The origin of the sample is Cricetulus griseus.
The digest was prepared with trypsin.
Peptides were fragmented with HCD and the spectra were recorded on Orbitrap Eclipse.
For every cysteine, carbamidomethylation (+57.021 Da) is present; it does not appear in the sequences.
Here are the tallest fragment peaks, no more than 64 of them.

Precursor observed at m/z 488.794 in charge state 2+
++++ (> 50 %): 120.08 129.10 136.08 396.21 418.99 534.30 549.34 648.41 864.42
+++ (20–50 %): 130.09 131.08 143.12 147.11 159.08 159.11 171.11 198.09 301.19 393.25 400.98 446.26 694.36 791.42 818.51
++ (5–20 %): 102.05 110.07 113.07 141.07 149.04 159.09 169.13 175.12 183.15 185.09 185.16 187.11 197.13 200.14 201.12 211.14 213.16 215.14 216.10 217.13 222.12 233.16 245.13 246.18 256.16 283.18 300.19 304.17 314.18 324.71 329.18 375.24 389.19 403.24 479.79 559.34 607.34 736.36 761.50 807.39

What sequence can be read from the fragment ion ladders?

With m/z 488.794 and charge 2+, the precursor has a neutral mass of 975.573 Da.

y series, read from the C-terminus, starting from water plus a proton (19.018):
y1 147.11: +128.09 = K
y2 246.18: +99.07 = V
y3 393.25: +147.07 = F
y 549.34: +156.09 = possibly R, or G + V
y 648.41: +99.07 = V
y 761.50: +113.09 = L/I
y 818.51: +57.01 = G
Going from the last y ion to the whole peptide (MH+): 158.07 = possibly A + S, or G + T

b ions: N-terminus first, starting mass one proton (1.007):
b2 159.08: +158.07 = possibly A + S, or G + T
b3 216.10: +57.02 = G
b4 329.18: +113.08 = L/I

So far the sequence reads {158.07}GLV{156.09}FVK, with masses in place of the unread parts. I and L are not distinguished.

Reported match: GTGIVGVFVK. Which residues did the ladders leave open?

- GT: calculated 158.069, observed 158.07
- GV: calculated 156.090, observed 156.09
Its calculated mass is 975.575 Da, and the precursor gives 975.573.

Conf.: near certain, 99%
Ion assignments: {"y6": 648.41, "y5": 549.34, "imm(F)": 120.08, "y1-H2O": 129.10, "y8": 818.51, "y1": 147.11, "a4": 301.19, "b3-H2O": 198.09, "a2": 131.08, "b2": 159.08, "y1-NH3": 130.09, "y3": 393.25, "int GVF": 304.17, "int VGVF": 403.24, "y6 2+": 324.71, "b4": 329.18, "y2": 246.18, "b2-H2O": 141.07, "parent-H2O 2+": 479.79, "y7": 761.50, "int VGV": 256.16, "y3-H2O": 375.24, "b3": 216.10}